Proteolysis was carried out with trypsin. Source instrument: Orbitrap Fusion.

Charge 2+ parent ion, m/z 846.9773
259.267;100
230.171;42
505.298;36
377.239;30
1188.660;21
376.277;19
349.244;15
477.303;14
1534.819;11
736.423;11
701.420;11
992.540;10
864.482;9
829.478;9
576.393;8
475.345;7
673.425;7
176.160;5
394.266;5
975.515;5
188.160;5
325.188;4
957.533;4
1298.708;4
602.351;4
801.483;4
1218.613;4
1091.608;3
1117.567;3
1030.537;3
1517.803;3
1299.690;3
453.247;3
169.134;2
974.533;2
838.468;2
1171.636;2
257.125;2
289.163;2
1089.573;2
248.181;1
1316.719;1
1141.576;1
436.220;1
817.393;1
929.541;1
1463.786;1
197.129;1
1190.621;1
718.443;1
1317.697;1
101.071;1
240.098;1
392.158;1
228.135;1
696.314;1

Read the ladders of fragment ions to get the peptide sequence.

Given a precursor m/z of 846.9773 and a charge of 2+, the neutral mass equals 1691.940 Da.

y fragments, read from the C-terminus, starting with one water and one proton (19.018):
y1 376.277: +357.259 = K(+229.16)
y2 475.345: +99.068 = V
y3 576.393: +101.048 = T
y4 736.423: +160.030 = C(+57.02)
y5 864.482: +128.059 = Q
y6 992.540: +128.058 = Q
y7 1091.608: +99.068 = V
y8 1188.660: +97.052 = P
y9 1316.719: +128.059 = Q
How far from the last y ion to MH+? 376.23 = F with the terminal +229.16

b ions in order from the N-terminus, measured from a proton (1.007):
b1 377.239: +376.232 = F with the terminal +229.16
b2 505.298: +128.059 = Q
b3 602.351: +97.053 = P
b4 701.420: +99.069 = V
b5 829.478: +128.058 = Q
b6 957.533: +128.055 = Q
b7 1117.567: +160.034 = C(+57.02)
b8 1218.613: +101.046 = T
Whole peptide (MH+, less water) minus the last b ion: 456.32 = tentatively K(+229.16) + V, order unknown

So the match is [+229.1629]-FQPVQQC[+57.0215]TVK[+229.1629], and its mass works out to 1691.943 Da.

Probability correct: 99%
What each peak is:
| m/z | ion |
|---|---|
| 101.071 | immonium Q |
| 169.134 | int. PV-CO |
| 197.129 | int. PV |
| 228.135 | int. VQ |
| 230.171 | whole tag |
| 257.125 | int. QQ |
| 325.188 | int. QPV |
| 349.244 | a1 |
| 376.277 | y1 |
| 377.239 | b1 |
| 453.247 | int. QPVQ |
| 475.345 | y2 |
| 477.303 | a2 |
| 505.298 | b2 |
| 576.393 | y3 |
| 602.351 | b3 |
| 673.425 | a4 |
| 701.420 | b4 |
| 736.423 | y4 |
| 801.483 | a5 |
| 829.478 | b5 |
| 838.468 | precursor-NH3++ |
| 864.482 | y5 |
| 929.541 | a6 |
| 957.533 | b6 |
| 974.533 | y6-H2O |
| 975.515 | y6-NH3 |
| 992.540 | y6 |
| 1089.573 | a7 |
| 1091.608 | y7 |
| 1117.567 | b7 |
| 1171.636 | y8-NH3 |
| 1188.660 | y8 |
| 1190.621 | a8 |
| 1218.613 | b8 |
| 1298.708 | y9-H2O |
| 1316.719 | y9 |